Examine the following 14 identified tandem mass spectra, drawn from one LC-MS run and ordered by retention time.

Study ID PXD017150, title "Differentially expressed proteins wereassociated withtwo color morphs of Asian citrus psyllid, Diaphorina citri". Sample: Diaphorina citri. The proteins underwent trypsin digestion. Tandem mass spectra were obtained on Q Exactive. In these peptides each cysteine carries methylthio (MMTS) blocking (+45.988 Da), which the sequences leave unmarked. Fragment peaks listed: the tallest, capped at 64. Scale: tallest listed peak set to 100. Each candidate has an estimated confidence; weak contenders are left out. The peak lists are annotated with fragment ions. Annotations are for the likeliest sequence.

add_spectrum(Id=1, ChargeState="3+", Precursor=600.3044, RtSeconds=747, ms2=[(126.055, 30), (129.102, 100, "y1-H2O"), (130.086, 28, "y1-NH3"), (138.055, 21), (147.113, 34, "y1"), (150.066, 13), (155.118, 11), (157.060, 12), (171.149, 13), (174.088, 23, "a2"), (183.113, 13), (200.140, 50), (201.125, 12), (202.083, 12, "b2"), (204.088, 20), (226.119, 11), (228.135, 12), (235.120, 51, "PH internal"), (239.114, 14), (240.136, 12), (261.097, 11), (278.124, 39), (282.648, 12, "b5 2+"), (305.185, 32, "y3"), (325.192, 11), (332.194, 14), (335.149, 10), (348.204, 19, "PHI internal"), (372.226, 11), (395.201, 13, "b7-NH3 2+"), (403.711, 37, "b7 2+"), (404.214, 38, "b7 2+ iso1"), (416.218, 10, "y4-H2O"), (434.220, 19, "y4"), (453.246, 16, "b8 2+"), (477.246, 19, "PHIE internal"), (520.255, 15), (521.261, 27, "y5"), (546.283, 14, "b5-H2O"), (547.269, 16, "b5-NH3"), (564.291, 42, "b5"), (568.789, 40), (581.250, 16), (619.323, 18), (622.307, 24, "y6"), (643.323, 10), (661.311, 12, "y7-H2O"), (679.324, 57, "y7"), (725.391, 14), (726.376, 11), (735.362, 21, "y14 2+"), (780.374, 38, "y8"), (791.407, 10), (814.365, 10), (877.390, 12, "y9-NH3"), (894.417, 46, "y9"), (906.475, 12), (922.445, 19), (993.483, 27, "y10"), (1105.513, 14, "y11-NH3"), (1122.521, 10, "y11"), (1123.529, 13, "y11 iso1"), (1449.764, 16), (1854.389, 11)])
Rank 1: NSKPHIEVNTGTSEGTK (prob. 99%)

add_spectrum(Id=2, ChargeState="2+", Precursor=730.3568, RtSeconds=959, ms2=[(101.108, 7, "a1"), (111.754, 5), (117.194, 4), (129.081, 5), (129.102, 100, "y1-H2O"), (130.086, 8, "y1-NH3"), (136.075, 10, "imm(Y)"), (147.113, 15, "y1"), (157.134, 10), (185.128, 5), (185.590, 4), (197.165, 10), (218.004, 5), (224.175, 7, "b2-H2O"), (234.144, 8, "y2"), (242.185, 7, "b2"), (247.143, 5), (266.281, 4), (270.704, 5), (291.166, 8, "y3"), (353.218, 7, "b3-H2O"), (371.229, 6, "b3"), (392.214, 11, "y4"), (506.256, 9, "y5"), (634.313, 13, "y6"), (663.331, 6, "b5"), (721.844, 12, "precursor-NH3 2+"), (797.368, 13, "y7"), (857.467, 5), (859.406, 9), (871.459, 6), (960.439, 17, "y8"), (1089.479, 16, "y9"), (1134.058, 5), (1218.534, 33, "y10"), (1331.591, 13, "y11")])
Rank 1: KLEEYYQNTGSK (prob. 99%)

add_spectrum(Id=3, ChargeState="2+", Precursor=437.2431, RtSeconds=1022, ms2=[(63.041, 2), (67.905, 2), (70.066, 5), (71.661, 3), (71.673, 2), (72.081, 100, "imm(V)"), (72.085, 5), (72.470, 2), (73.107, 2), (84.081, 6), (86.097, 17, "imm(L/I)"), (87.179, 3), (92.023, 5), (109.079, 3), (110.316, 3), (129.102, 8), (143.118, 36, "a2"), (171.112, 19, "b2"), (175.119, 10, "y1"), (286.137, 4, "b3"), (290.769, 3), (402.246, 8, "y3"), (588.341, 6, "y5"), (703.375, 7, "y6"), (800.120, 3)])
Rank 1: VADSVLNR (prob. 98%)

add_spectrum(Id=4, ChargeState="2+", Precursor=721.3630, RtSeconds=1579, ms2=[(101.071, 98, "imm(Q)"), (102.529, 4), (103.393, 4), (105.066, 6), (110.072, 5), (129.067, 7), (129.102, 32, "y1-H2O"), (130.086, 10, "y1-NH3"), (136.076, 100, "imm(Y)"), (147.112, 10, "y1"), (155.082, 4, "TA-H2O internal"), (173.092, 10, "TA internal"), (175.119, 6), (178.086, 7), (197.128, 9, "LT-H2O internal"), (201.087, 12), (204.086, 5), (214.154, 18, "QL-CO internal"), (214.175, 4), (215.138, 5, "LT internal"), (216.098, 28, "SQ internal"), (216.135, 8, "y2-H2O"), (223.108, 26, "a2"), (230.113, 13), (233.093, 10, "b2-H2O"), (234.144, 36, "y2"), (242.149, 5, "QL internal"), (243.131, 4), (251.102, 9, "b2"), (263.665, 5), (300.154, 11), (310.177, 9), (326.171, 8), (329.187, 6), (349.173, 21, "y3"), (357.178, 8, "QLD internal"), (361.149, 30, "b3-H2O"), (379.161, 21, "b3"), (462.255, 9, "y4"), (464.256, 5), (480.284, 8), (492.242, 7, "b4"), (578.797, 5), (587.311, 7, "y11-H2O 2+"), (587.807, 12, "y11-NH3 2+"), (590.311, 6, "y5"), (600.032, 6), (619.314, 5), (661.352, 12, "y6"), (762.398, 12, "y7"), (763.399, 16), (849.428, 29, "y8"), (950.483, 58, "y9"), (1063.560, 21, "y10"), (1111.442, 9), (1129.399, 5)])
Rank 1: YSQLTSTAQLDSK (prob. 99%)

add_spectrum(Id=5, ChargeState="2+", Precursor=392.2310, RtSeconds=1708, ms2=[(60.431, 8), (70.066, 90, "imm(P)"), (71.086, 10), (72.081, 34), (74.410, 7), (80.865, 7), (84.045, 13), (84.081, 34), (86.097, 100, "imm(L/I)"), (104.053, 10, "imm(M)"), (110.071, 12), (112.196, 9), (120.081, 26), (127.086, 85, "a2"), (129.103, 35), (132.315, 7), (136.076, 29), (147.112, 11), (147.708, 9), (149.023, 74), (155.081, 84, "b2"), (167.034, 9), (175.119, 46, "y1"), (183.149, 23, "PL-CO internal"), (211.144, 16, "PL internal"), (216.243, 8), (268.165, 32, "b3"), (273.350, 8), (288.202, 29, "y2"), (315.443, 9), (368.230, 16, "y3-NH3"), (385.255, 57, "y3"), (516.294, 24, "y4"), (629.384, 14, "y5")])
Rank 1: GPLMPIR (prob. 99%)

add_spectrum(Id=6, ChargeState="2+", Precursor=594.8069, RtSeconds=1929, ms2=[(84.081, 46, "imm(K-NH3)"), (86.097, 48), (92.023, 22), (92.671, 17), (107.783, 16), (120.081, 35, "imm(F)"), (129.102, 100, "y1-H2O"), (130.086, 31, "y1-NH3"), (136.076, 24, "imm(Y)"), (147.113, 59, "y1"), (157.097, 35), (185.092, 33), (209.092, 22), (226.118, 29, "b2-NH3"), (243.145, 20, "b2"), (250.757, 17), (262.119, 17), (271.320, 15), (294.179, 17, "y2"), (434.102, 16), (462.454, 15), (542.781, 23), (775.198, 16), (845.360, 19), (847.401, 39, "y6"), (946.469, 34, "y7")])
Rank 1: NKVNFEYFK (prob. 99%)

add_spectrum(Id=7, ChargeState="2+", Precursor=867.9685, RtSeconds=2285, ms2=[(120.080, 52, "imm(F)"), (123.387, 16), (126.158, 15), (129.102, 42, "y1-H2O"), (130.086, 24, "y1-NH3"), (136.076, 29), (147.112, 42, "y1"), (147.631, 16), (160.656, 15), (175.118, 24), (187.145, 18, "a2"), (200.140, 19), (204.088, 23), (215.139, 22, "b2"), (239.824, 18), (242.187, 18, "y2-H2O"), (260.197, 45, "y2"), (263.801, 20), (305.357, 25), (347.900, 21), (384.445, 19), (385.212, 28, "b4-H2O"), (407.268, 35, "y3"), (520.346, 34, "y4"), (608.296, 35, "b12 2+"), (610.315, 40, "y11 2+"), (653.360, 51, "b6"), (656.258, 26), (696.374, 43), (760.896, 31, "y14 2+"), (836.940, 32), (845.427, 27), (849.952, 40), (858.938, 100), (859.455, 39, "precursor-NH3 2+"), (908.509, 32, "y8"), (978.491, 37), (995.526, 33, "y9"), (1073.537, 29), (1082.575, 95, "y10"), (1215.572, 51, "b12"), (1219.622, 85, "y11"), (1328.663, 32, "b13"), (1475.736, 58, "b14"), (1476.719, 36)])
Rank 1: LTSTLHSSTGTEIFLK (prob. 99%)

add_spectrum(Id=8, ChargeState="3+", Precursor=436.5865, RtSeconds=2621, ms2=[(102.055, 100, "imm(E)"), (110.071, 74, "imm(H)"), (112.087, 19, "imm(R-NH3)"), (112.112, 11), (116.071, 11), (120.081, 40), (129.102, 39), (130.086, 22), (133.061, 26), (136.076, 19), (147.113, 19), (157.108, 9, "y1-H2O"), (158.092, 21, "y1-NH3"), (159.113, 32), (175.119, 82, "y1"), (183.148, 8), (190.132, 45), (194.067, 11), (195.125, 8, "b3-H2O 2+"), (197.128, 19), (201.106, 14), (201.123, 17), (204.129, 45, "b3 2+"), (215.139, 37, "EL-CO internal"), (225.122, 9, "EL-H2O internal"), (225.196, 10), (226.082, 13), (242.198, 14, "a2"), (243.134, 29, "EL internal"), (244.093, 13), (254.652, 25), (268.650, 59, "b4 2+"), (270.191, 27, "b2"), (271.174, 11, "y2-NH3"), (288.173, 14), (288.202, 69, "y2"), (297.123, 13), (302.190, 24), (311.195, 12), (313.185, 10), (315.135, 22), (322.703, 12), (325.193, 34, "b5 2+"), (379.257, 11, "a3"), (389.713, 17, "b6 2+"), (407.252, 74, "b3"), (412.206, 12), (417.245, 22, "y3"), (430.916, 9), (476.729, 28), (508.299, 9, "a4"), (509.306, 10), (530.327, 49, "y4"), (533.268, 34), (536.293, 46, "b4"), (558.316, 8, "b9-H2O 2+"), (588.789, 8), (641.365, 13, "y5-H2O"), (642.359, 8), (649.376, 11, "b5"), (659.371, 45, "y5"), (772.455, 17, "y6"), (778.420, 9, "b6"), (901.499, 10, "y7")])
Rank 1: RLHELEIELR (prob. 99%)

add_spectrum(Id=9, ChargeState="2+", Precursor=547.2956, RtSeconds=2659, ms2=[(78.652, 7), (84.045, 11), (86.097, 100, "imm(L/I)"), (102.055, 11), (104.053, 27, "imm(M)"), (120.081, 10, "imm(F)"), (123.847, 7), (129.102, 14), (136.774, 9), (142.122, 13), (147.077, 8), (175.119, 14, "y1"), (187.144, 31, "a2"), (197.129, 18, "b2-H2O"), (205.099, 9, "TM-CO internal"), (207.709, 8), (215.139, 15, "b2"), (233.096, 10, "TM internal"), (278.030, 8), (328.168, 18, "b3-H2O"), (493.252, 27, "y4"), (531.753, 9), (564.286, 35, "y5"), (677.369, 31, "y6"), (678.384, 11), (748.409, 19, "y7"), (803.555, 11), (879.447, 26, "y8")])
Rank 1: ITMAIAGFNR (prob. 99%)

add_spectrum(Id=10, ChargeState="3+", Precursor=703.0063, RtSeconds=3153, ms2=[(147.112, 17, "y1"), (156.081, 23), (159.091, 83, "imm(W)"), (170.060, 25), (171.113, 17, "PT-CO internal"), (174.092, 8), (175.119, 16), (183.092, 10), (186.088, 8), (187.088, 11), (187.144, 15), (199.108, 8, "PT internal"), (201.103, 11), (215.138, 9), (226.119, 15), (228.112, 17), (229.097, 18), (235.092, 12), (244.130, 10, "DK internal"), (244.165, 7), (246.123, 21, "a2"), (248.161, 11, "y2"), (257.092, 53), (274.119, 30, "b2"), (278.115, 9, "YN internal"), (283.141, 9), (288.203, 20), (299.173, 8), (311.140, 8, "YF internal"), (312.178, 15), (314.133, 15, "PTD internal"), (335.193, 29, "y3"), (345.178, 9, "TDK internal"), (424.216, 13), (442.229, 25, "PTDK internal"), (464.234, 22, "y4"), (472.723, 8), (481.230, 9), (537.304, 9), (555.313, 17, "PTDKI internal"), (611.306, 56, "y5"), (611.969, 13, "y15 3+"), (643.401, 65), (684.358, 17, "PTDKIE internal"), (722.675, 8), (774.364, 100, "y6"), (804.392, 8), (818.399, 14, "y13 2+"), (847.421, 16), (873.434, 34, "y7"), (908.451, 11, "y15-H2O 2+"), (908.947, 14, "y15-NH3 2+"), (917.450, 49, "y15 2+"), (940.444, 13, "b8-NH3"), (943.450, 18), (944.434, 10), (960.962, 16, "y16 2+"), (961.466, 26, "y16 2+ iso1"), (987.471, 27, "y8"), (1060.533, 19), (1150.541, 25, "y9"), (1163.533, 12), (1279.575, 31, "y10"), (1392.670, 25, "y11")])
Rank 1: WSPTDKIEYNVYFESTK (prob. 99%)

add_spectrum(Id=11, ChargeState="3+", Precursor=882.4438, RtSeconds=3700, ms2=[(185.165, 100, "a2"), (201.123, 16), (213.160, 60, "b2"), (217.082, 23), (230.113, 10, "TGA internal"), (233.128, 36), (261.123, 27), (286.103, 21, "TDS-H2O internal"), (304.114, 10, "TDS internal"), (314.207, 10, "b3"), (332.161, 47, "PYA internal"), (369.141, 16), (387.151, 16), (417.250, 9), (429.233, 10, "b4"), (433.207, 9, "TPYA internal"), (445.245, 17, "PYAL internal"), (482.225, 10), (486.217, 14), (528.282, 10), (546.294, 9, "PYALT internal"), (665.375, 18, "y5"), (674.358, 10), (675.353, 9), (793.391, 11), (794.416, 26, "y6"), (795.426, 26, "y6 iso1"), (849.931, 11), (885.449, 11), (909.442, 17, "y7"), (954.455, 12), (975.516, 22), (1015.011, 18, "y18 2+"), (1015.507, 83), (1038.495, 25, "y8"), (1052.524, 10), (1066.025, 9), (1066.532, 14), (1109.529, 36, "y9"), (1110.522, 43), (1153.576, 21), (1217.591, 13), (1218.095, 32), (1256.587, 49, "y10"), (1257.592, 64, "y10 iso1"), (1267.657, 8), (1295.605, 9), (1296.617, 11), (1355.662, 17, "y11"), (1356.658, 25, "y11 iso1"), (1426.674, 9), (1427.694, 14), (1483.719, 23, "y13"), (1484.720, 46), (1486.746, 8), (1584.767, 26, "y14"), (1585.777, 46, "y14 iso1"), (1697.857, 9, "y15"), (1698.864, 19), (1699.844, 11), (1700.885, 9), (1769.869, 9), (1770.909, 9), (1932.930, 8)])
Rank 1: IVTDSTPYALTGAVFAEDESFQKR (prob. 99%)

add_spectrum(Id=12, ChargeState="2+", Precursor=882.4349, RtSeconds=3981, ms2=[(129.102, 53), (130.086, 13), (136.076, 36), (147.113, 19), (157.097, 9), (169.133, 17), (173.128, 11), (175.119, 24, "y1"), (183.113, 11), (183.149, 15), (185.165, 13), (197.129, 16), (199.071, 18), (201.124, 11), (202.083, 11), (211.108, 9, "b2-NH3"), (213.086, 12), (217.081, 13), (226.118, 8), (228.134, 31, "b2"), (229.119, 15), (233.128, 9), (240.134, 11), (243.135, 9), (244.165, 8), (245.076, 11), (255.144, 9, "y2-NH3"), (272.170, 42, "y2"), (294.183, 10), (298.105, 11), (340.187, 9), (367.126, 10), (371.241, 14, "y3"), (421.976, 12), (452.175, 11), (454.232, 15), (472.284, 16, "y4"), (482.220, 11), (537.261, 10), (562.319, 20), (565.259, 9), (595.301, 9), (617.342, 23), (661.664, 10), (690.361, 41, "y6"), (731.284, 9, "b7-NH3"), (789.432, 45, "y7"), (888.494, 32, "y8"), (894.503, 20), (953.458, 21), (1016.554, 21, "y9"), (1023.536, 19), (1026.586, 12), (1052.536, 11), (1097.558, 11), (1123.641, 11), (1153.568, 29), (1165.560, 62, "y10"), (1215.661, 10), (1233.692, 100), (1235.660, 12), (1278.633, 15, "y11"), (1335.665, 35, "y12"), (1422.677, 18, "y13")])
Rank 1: LNNSGLCQVVSMTVPR (prob. 99%)

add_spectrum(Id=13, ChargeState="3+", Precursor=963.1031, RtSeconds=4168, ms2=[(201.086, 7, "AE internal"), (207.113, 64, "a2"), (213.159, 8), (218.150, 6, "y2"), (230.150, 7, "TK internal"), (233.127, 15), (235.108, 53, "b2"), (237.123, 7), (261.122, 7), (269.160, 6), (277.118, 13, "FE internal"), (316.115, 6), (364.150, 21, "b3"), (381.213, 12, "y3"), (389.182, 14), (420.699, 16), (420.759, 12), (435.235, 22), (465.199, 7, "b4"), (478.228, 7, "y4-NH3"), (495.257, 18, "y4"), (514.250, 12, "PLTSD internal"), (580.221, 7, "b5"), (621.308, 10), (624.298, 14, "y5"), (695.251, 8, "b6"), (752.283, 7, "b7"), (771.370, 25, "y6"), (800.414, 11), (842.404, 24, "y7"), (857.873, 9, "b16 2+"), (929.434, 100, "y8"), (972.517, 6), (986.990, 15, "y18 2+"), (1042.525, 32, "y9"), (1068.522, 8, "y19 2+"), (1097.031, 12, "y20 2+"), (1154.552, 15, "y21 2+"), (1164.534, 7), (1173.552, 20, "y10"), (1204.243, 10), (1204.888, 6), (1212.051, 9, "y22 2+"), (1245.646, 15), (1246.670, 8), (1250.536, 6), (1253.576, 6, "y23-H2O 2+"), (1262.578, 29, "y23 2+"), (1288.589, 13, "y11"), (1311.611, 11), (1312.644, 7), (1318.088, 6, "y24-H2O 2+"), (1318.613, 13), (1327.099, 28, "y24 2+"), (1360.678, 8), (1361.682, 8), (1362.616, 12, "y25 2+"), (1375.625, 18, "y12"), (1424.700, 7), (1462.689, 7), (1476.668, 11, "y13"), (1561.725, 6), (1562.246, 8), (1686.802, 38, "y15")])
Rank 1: YAETDDGYGTKPLTSDMISAFENYAK (prob. 99%)

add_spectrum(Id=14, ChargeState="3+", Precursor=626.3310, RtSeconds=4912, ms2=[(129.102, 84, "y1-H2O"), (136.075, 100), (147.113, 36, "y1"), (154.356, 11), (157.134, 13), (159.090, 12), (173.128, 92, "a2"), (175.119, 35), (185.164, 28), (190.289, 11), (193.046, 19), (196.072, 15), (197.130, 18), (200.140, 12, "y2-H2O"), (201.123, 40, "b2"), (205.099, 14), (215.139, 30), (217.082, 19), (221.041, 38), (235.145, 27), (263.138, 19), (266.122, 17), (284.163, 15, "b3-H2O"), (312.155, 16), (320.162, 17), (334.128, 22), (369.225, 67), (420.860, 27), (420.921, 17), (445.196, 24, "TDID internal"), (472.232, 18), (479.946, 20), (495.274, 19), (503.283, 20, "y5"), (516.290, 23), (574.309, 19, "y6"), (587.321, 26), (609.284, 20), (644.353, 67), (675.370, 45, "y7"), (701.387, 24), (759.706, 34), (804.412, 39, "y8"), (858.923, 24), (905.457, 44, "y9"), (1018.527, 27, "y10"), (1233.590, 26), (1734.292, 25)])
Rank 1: SLTDIDTILTETAGDLAK (prob. 90%)